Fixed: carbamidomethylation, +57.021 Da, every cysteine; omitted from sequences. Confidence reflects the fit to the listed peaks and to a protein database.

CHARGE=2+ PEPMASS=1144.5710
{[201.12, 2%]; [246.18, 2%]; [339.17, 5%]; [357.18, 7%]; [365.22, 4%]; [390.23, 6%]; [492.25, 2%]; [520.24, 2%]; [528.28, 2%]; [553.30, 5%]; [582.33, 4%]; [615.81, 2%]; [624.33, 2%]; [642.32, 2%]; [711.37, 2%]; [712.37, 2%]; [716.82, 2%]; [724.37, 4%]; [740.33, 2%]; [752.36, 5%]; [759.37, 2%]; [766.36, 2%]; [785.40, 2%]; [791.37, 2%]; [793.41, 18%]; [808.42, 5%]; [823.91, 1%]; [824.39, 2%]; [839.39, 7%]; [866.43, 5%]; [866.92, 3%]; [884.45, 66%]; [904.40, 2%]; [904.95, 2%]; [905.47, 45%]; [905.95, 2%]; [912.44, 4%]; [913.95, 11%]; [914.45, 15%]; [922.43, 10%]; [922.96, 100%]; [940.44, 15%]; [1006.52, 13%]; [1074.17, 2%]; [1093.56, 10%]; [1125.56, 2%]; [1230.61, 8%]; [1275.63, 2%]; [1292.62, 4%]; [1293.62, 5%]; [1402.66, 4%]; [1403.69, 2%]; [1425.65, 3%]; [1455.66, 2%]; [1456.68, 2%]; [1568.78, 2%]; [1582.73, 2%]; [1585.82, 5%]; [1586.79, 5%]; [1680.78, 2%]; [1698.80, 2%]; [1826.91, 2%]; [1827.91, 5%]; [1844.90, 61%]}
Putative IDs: {"[Acetyl]-LCKLSLEGDHSTPPSAYGSVK": 0.90}
Mods: acetylation on the N-terminus
Formula: C99H158N26O34S
Mass error: +5.2 ppm
Explained intensity: 58%
Bond coverage: 13 of 20
Precursor neutral mass: 2287.127 Da
Order not shown by the fragments: L1-K3, L4-L6, G8-D9, G18-S19, V20-K21
Explained peaks:
922.96: y18^2
1844.90: y18
905.47: y9
914.45: y18-17^2
1006.52: y10
913.95: y18-18^2
1093.56: y11
1230.61: y12
390.23: y4
808.42: y8
553.30: y5
1827.91: y18-17
1402.66: y14
711.37: y7
246.18: y2
766.36: y15^2
624.33: y6
1826.91: y18-18
201.12: internal-LS
615.81: y12^2
824.39: b15-17^2
823.91: b15-18^2

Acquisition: The sample analysed here came from Homo sapiens. Conditions of this sample: run type: fraction series; strain: MHCC97H; material: cells; health: hepatocellular carcinoma; method: Q Exactive, data-dependent LC-MS/MS; fraction: fraction 1. How were the ions fragmented? By HCD.